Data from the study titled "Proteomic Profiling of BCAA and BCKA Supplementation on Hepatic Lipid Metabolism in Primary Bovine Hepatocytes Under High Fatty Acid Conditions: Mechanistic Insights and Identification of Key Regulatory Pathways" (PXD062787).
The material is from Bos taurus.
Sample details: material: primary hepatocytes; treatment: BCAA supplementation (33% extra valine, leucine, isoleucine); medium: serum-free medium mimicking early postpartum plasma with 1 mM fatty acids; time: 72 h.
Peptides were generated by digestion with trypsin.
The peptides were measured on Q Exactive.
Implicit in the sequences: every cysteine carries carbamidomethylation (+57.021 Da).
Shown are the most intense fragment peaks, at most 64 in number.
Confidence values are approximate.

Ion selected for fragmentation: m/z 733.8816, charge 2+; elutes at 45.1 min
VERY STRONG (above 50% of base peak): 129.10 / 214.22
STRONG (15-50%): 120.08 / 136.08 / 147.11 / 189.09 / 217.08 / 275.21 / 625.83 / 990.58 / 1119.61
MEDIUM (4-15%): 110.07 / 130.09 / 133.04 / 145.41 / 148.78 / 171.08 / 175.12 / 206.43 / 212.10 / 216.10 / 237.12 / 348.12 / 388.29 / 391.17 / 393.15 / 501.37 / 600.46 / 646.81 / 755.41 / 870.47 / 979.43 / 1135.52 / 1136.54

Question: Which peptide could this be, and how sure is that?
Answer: TDMENEFVIIKK (99%)

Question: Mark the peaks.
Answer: y1 at 147.11, y2 at 275.21, y3 at 388.29, y4 at 501.37, y8 at 990.58, y9 at 1119.61, y10^2 at 625.83, b2 at 217.08, b3 at 348.12, y1-NH3 at 130.09, a2 at 189.09, imm F at 120.08